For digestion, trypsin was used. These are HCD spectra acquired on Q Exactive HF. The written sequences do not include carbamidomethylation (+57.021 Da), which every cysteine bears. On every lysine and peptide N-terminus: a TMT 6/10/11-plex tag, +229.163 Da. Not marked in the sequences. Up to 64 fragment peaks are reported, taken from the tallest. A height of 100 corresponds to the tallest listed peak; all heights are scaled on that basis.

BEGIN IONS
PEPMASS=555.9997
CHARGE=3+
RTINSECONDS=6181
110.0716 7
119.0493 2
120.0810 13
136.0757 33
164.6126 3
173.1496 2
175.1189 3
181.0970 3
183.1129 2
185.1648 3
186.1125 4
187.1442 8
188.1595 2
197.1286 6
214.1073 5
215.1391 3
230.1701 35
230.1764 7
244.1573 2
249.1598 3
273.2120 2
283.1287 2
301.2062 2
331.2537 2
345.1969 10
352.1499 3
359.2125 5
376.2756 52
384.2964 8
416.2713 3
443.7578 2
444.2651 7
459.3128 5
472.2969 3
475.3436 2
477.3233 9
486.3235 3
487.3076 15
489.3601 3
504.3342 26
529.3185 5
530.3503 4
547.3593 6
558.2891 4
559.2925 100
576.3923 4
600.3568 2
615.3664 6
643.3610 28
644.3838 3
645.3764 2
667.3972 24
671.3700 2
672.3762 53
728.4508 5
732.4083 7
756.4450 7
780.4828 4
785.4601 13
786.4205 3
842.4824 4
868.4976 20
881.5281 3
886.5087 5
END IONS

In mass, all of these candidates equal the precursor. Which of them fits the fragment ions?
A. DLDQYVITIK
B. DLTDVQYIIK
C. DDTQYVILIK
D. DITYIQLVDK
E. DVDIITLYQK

E.

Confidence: high
Peak assignments: y1+ 376.28, y2+ 504.33, y3+ 667.40, y4+ 780.48, y5+ 881.53, b1+ 345.20, b2+ 444.27, b3+ 559.29, b4+ 672.38, b5+ 785.46, b6+ 886.51, y2-H2O+ 486.32, y2-NH3+ 487.31, y2-NH3++ 244.16, b6-H2O+ 868.50, a2+ 416.27, a4+ 644.38, internal-IT-CO 187.14, internal-IT-H2O 197.13, internal-IT 215.14, imm Y 136.08, cleaved tag 230.17